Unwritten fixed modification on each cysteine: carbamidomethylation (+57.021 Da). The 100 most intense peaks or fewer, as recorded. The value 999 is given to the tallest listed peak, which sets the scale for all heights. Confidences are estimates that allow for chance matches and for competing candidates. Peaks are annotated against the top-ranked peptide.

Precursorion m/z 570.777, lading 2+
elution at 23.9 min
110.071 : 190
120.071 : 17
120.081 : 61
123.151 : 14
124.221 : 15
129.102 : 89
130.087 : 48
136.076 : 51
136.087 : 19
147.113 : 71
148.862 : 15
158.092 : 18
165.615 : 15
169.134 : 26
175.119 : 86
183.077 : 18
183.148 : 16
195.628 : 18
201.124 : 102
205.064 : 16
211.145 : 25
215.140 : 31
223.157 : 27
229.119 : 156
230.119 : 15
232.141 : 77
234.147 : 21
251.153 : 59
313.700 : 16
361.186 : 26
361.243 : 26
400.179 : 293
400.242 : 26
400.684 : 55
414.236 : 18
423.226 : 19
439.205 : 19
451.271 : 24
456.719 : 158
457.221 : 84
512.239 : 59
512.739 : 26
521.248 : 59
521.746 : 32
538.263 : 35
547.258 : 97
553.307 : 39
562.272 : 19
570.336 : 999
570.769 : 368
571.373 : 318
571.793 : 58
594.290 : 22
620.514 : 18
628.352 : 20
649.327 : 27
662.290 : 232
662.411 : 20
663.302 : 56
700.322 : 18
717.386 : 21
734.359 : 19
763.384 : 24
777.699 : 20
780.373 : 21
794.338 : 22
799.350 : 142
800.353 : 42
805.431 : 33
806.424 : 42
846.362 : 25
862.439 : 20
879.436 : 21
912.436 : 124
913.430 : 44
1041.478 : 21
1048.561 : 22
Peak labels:
175.119  y1
232.141  y2
361.186  y3
547.258  y4
662.290  y5
799.350  y6
400.179  y6++
912.436  y7
456.719  y7++
1041.478  y8
521.248  y8++
229.119  b2
594.290  b5
780.373  b6
158.092  y1-NH3
512.239  y8-H2O++
201.124  a2
223.157  internal LH-CO
251.153  internal LH
110.071  H immonium
400.684  y6++ 13C
457.221  y7++ 13C
512.739  y8-H2O++ 13C
521.746  y8++ 13C
800.353  y6 13C
Candidate sequences:
1) VELHDWEGR (almost certain, 99%)
Modified residues: none | Chemical formula: C50H73N15O16 | Calculated monoisotopic mass: 1139.5360 Da | Cleavages seen: 8 of 8 | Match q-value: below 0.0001 | Protein: Angiopoietin-4 (Angpt4, Q9WVH6) | Position in protein: 386-394 | Protein's organism: Mus musculus

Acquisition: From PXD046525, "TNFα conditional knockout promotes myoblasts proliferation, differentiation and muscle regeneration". The sample was obtained from Mus musculus. Sample details: material: primary myoblasts; genotype: floxed control (Tnf flox); time: 2 days differentiation; extract: cytoplasmic protein fraction. The protease here was trypsin. The measurements used Orbitrap Exploris 480 as the mass spectrometer and HCD for fragmentation.